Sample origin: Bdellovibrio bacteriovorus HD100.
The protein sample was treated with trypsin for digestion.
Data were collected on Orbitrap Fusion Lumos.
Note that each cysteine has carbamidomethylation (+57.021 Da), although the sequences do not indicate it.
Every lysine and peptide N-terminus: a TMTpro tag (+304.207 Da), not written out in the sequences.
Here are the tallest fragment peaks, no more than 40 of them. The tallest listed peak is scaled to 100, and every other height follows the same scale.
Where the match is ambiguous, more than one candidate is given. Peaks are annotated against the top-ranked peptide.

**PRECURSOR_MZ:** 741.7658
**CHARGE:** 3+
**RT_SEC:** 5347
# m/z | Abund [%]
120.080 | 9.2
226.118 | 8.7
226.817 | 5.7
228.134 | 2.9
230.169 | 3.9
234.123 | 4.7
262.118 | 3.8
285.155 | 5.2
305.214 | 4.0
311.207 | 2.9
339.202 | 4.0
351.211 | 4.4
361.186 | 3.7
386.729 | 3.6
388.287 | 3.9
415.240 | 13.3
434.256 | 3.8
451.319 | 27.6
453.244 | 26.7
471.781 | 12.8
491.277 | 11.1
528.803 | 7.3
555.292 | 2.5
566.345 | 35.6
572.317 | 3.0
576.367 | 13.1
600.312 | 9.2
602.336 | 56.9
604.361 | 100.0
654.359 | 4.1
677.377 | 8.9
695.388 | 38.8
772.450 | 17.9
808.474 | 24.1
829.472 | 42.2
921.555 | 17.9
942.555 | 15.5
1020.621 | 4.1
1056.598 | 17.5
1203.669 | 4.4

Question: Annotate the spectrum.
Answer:
604.361 b3
829.472 b6
695.388 y3
566.345 y2
451.319 y1
453.244 int. PAGLN
808.474 y4
921.555 y5
772.450 b5
1056.598 b8
942.555 b7
576.367 a3
491.277 b2
600.312 int. PAGLNF
120.080 immonium F
677.377 y3-H2O
226.118 int. PAG
285.155 int. GLN
234.123 int. NF-CO
1203.669 b9
1020.621 y6
339.202 int. GIPA
305.214 whole tag
434.256 b1
262.118 int. NF
361.186 int. NFV
228.134 int. LN

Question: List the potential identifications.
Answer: EGIPAGLNFVLLEDK
Confidence: confident

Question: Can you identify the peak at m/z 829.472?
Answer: m/z 829.472 is assigned as b6, that is, the first 6 residues (EGIPAG), charge 1+.

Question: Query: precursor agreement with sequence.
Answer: The calculated m/z comes out at 741.7675, for an error of -2.3 ppm.

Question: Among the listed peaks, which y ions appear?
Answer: y1, y2, y3, y4, y5 and y6.

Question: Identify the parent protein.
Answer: NADP-dependent malic enzyme (B9G79_09885, A0A1Z3N8R4), residues 588 to 602.